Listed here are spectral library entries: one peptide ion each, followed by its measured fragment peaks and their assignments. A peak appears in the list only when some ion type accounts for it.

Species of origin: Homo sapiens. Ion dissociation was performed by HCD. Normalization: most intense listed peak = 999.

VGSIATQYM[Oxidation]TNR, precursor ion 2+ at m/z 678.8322
129.10 25 a2
145.06 21 int(GS)
157.10 138 b2
173.09 24 int(AT)
173.13 281 int(SI-28)
175.12 48 y1
201.12 137 int(SI)
216.14 28 a3
226.12 290 b3-18
230.11 32 int(TQ)
240.13 152 int(GSI-18)
244.13 410 b3
258.14 110 int(GSI)
329.18 210 int(GSIA)
329.22 240 a4
339.20 191 b4-18
357.21 47 b4
390.21 145 y3
400.26 63 a5
410.24 55 b5-18
428.25 37 b5
456.70 34 y7-17^2
491.72 49 y8-18^2
537.25 205 y4
548.27 37 y9-18^2
669.82 61 prec-18^2
700.31 567 y5
828.36 449 y6
865.41 376 y7-64
912.39 38 y7-17
929.41 904 y7
936.45 458 y8-64
982.44 141 y8-18
983.43 65 y8-17
1000.45 999 y8
1113.53 42 y9
1200.57 53 y10
1257.58 67 y11
Assignment confidence: very high

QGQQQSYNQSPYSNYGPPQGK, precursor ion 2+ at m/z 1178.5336
101.07 64 a1
204.13 111 y2
257.12 109 int(QQ)
297.12 207 b3-17
314.15 208 b3
425.18 252 b4-17
429.24 224 y4
442.20 195 b4
526.30 999 y5
553.24 296 b5-17
570.26 118 b5
583.32 756 y6
640.27 184 b6-17
746.38 269 y7
820.35 54 b7
860.41 134 y8
947.45 208 y9
1045.43 201 b9-17
1062.45 109 b9
1110.52 52 y10
1131.49 58 b10-18
1132.47 203 b10-17
1149.49 51 b10
1169.53 293 prec-18^2
1170.02 502 prec-17^2
1207.57 892 y11
1294.60 361 y12
1295.61 385 y12 13C
1536.70 220 y14
1699.74 105 y15
1769.75 51 y16-17
1813.75 51 b16-17
1897.85 48 y17-17
Assignment confidence: very high